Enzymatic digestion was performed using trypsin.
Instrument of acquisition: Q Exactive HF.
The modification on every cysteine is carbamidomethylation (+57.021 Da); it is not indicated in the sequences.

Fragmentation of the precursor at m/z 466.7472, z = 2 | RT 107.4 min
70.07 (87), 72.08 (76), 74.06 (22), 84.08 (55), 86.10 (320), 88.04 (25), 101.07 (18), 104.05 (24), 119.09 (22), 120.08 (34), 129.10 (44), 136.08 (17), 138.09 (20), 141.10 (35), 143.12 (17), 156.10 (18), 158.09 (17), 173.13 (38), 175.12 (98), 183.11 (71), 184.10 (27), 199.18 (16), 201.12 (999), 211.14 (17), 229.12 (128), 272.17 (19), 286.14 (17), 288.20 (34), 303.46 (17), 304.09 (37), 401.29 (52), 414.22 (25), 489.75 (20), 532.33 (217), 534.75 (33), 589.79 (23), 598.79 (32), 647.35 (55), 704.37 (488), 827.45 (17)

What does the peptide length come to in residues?
It has 8 residues.

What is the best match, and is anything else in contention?
DLGDMLLR 0.99

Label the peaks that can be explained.
- 86.10: Imm-L/I
- 88.04: a1
- 104.05: Imm-M
- 158.09: y1-NH3
- 175.12: y1
- 201.12: a2
- 229.12: b2
- 286.14: b3
- 288.20: y2
- 304.09: internal GDM
- 401.29: y3
- 532.33: y4
- 647.35: y5
- 704.37: y6